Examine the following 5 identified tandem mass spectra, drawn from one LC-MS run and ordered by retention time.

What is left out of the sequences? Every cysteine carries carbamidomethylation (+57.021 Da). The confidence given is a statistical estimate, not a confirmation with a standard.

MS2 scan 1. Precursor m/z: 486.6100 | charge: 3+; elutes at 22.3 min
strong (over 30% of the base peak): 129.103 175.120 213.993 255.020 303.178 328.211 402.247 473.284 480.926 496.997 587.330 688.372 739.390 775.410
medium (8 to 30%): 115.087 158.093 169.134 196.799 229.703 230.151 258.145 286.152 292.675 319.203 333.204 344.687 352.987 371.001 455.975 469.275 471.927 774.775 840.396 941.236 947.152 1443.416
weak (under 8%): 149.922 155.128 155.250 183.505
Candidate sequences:
* TKKEPVSTNAVQR - almost certain
Source protein: Pseudouridylate synthase RPUSD4, mitochondrial (RPUSD4, Q96CM3)
Organism: Homo sapiens
Measured neutral mass: 1456.808 Da
Ions assigned: 473.28 -> y4 | 587.33 -> y5 | 775.41 -> y7 | 402.25 -> y3 | 303.18 -> y2 | 688.37 -> y6 | 175.12 -> y1 | 480.93 -> p-NH3+++ | 469.28 -> b4-H2O | 286.15 -> y2-NH3 | 230.15 -> b2 | 344.69 -> y6++ | 292.68 -> b5++ | 258.15 -> internal-KE | 333.20 -> b6-H2O++ | 158.09 -> y1-NH3

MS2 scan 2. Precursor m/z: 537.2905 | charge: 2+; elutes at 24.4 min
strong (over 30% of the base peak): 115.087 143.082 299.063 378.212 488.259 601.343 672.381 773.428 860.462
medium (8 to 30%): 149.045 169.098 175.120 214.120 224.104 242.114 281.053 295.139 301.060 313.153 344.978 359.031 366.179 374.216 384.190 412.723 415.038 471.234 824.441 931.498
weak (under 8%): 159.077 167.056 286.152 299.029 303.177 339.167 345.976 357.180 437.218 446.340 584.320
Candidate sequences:
* AAASTAINAQR - almost certain
Source protein: Pseudouridylate synthase RPUSD4, mitochondrial (RPUSD4, Q96CM3)
Organism: Homo sapiens
Measured neutral mass: 1072.566 Da
Ions assigned: 601.34 -> y5 | 672.38 -> y6 | 488.26 -> y4 | 143.08 -> b2 | 773.43 -> y7 | 860.46 -> y8 | 115.09 -> a2 | 378.21 -> y7-H2O++ | 931.50 -> y9 | 214.12 -> b3 | 175.12 -> y1 | 374.22 -> y3 | 384.19 -> b5-H2O | 471.23 -> y4-NH3 | 303.18 -> y2 | 286.15 -> y2-NH3 | 159.08 -> internal-AS | 584.32 -> y5-NH3

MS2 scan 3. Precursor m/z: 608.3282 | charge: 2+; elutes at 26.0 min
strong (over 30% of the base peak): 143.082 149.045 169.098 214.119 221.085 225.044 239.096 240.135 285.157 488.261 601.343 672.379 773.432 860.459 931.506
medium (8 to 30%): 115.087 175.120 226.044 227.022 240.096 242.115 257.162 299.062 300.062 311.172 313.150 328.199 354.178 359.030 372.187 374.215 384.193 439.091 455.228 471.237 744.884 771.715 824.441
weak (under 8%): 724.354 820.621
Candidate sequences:
* AAAAASTAINAQR - almost certain
Source protein: Pseudouridylate synthase RPUSD4, mitochondrial (RPUSD4, Q96CM3)
Organism: Homo sapiens
Measured neutral mass: 1214.642 Da
Ions assigned: 860.46 -> y8 | 214.12 -> b3 | 285.16 -> b4 | 672.38 -> y6 | 143.08 -> b2 | 931.51 -> y9 | 601.34 -> y5 | 773.43 -> y7 | 488.26 -> y4 | 824.44 -> b10-H2O | 257.16 -> a4 | 115.09 -> a2 | 175.12 -> y1 | 374.22 -> y3 | 471.24 -> y4-NH3

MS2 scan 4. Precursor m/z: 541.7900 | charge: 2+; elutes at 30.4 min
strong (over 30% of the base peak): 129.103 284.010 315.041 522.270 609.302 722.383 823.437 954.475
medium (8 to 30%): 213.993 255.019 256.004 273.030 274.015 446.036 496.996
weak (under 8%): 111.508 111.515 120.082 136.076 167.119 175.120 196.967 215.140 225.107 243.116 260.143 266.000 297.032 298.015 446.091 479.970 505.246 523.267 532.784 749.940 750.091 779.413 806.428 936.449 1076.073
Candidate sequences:
* KMTLSPSYR - almost certain
Source protein: Pseudouridylate synthase RPUSD4, mitochondrial (RPUSD4, Q96CM3)
Organism: Homo sapiens
Measured neutral mass: 1081.565 Da
Ions assigned: 823.44 -> y7 | 954.48 -> y8 | 609.30 -> y5 | 722.38 -> y6 | 522.27 -> y4 | 175.12 -> y1 | 532.78 -> p-H2O++ | 260.14 -> b2 | 505.25 -> y4-NH3 | 136.08 -> Imm-Y | 215.14 -> internal-TL | 243.12 -> b2-NH3

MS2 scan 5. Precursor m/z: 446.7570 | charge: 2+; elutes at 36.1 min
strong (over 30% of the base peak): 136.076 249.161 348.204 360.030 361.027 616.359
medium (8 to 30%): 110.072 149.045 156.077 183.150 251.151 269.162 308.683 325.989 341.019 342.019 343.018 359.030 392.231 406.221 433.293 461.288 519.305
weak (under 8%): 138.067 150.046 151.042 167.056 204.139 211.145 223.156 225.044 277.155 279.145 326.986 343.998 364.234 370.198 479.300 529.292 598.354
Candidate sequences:
* YIPLHLH - highly likely
Measured neutral mass: 891.499 Da
Ions assigned: 249.16 -> a2 | 136.08 -> Imm-Y | 616.36 -> y5 | 348.20 -> internal-PLH | 251.15 -> y2-H2O | 110.07 -> Imm-H | 308.68 -> y5++ | 461.29 -> internal-IPLH | 156.08 -> y1 | 406.22 -> y3 | 269.16 -> y2 | 183.15 -> internal-IP-CO | 519.31 -> y4 | 364.23 -> internal-LHL | 277.16 -> b2 | 211.15 -> internal-IP | 138.07 -> y1-H2O

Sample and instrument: Derived from Homo sapiens. Note that fragmentation was by HCD.